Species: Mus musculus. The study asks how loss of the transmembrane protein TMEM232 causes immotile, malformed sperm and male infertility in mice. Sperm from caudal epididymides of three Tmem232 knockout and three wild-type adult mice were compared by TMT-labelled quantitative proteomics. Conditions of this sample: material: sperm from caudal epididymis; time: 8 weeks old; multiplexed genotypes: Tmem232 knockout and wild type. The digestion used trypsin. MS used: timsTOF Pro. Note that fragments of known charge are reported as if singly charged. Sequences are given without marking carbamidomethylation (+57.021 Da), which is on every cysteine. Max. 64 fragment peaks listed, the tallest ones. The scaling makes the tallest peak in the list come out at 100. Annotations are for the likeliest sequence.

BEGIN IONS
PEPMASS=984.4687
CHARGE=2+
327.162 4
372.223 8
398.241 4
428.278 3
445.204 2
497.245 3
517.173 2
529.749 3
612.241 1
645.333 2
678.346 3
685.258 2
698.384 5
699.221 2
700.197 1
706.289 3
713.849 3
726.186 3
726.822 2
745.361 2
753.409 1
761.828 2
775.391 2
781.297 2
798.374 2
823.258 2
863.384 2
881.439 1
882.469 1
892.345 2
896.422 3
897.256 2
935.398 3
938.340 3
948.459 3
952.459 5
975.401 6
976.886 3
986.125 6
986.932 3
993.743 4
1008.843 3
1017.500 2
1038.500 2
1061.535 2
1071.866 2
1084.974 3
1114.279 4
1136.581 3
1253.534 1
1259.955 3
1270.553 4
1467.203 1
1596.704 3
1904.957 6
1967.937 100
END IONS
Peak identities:
ion	m/z
y3	372.22
y6	698.38
b4	497.25
b10	1270.55
b13	1596.70
b10-NH3	1253.53
prec-CH4SO++	952.46
Putative IDs:
  RNPEPWEM(ox)VDPTQPQK (confidence 60%)